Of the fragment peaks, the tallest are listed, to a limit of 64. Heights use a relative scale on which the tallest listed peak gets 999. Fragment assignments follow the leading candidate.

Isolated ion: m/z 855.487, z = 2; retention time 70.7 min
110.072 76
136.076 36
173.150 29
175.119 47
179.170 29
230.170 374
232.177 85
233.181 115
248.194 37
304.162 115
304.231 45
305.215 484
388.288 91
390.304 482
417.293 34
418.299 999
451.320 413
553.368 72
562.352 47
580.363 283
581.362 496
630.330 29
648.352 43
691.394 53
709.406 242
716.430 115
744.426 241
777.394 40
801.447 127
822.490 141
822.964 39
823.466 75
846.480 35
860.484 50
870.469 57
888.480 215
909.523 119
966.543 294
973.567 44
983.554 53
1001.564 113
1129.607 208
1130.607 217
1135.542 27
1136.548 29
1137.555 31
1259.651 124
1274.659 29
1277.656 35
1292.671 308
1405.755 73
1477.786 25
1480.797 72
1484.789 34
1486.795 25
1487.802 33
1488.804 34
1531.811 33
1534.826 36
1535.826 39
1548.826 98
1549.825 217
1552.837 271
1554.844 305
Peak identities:
* 136.076 = imm. Y
* 305.215 = cleaved tag
* 390.304 = a1
* 418.299 = b1
* 451.320 = y1
* 553.368 = a2
* 562.352 = y2-H2O
* 580.363 = y2
* 581.362 = b2
* 691.394 = y3-H2O
* 709.406 = y3
* 716.430 = a3
* 744.426 = b3
* 801.447 = b4
* 822.490 = y4
* 846.480 = parent-H2O(2+)
* 860.484 = a5
* 870.469 = b5-H2O
* 888.480 = b5
* 909.523 = y5
* 966.543 = y6
* 973.567 = a6
* 983.554 = b6-H2O
* 1001.564 = b6
* 1129.607 = y7
* 1130.607 = b7
* 1259.651 = b8
* 1274.659 = y8-H2O
* 1292.671 = y8
Leading candidate: [+304.2071]-IYYGSLEEK[+304.2071], 0.99
PTMs: a TMTpro tag on the N-terminus and a TMTpro tag on K9
Elemental formula: C67[13C]14H126N12[15N]4O23
Theoretical neutral mass: 1708.9533 Da
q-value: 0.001
Source protein: U4/U6 small nuclear ribonucleoprotein Prp4 (PRPF4, O43172)
Protein positions: 30-38
Taxon: Homo sapiens
Neutral mass: 1708.959 Da
Termini: one end was not made by the enzyme

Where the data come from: Conditions of this sample: organism: Homo sapiens; influenza A virus; strain: A549; material: cells; fraction: F14. Digestion of the proteins employed trypsin. Fragmentation: HCD.